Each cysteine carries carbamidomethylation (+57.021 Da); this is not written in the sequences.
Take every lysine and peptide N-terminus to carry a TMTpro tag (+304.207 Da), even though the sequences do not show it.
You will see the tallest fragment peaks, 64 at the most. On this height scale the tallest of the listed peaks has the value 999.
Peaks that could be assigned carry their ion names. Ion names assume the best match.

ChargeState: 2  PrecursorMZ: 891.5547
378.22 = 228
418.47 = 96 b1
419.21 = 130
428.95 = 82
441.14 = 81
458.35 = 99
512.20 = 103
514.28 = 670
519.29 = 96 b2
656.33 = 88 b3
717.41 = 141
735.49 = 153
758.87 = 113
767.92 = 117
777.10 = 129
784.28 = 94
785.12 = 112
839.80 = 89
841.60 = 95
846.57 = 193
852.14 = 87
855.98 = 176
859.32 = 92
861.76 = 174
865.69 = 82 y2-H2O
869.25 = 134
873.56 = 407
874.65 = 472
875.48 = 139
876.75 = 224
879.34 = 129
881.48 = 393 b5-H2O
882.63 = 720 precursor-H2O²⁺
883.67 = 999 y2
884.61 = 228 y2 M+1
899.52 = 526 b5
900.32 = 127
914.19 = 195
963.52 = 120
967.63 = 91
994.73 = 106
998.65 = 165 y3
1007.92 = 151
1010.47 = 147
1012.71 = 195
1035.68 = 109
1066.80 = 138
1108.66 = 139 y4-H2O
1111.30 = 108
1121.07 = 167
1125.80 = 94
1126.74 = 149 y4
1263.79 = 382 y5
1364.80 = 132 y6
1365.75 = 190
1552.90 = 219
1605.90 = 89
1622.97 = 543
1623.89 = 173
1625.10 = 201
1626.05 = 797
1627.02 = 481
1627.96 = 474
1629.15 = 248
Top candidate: LTHQDKK, probability 95%
Molecular formula: C61[13C]21H139N15[15N]6O21 | Precursor mass error: -1.8 ppm | Share of listed intensity explained: 30% | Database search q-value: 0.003 | Protein's organism: Homo sapiens | Observed mass: 1781.095 Da | Order not fixed by the main ion series: none

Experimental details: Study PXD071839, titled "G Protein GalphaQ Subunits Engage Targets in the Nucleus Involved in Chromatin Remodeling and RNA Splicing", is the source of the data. Species of origin: Homo sapiens. Sample conditions: strain: HEK293A; material: cells; extract: streptavidin pulldown of biotinylated proteins; multiplexed conditions: Galphaq(Q209L)-TurboID, Galphaq(wild type)-TurboID, TurboID-CaaX control. Proteins were cut into peptides with trypsin. Peptides were fragmented with CID and the spectra were recorded on Orbitrap Fusion. Expect fragment mass errors of up to 0.5 m/z.